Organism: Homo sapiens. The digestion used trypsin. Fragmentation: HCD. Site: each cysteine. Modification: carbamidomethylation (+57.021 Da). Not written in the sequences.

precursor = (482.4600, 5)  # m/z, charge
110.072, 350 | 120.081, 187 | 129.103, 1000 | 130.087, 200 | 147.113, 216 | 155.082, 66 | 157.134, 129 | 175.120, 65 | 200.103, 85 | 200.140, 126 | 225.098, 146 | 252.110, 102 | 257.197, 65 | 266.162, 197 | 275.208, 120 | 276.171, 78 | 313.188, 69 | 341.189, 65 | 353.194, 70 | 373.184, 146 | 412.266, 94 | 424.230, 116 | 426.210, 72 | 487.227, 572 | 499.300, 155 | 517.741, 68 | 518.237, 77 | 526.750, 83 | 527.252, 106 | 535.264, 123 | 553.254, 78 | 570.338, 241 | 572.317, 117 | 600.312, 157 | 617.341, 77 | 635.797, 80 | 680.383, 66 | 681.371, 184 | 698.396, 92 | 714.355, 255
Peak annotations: 110.072 (immonium H) | 120.081 (immonium F) | 129.103 (y1-H2O) | 130.087 (y1-NH3) | 147.113 (y1) | 200.103 (internal-QA) | 225.098 (internal-SH) | 252.110 (internal-NH) | 257.197 (y2-H2O) | 266.162 (internal-HK) | 275.208 (y2) | 276.171 (internal-FK) | 313.188 (internal-QAI) | 341.189 (y6-NH3²⁺) | 353.194 (internal-SHK) | 373.184 (b3) | 412.266 (y3) | 424.230 (internal-ASHK) | 426.210 (b7²⁺) | 487.227 (b4) | 499.300 (y4) | 517.741 (b9-H2O²⁺) | 518.237 (b9-NH3²⁺) | 526.750 (b9²⁺) | 527.252 (b9²⁺ 13C) | 570.338 (y5) | 572.317 (a5) | 600.312 (b5) | 635.797 (b11²⁺) | 680.383 (y6-H2O) | 681.371 (y6-NH3) | 698.396 (y6) | 714.355 (b6)
Peptide call: RSENINHNSAFKQAIQASHKK
Conf.: 90%
PTMs: none; Chemical formula: C102H166N36O32; Error: +6.9 ppm; Share of listed intensity explained: 89%; Bonds covered: 13 of 20; Source protein: Complement component C6 (C6, P13671); Taxon: Homo sapiens; Precursor neutral mass: 2407.264 Da; Order taken from the database: R1-E3, N8-S9, A10-F11, K12-I15